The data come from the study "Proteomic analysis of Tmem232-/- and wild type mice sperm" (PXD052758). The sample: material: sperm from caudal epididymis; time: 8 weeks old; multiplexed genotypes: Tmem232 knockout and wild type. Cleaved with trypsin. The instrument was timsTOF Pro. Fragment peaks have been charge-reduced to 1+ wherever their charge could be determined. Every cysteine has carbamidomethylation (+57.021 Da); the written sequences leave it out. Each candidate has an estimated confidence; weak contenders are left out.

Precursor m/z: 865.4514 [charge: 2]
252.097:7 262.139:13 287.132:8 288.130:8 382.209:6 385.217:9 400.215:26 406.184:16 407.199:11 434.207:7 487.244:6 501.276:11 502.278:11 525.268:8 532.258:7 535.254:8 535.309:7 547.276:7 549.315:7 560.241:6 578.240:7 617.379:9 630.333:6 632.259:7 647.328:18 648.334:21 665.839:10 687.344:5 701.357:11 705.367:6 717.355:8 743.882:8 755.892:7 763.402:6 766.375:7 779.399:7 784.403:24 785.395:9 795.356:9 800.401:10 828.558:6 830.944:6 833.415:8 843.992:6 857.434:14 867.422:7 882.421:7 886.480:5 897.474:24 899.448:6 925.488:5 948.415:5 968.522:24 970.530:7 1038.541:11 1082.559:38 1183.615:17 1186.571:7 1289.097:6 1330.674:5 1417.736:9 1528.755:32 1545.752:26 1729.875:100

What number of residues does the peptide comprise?
Its length is 16 residues.

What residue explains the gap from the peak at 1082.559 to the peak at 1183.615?
For a gap of 101.056, the match is threonine (T), with residue mass 101.048.

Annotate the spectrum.
y2+ (262.139); y6+ (647.328); y7+ (784.403); y8+ (897.474); y9+ (968.522); y10+ (1082.559); y11+ (1183.615); y12+ (1330.674); y12++ (665.839); y14+ (1545.752); b4+ (400.215); b6+ (648.334); b8+ (833.415); y7-H2O+ (766.375); y14-NH3+ (1528.755); b4-H2O+ (382.209); b6-H2O+ (630.333); p+ (1729.875)

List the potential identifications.
AIQSFTNALHLQSGDK, almost certain, 99%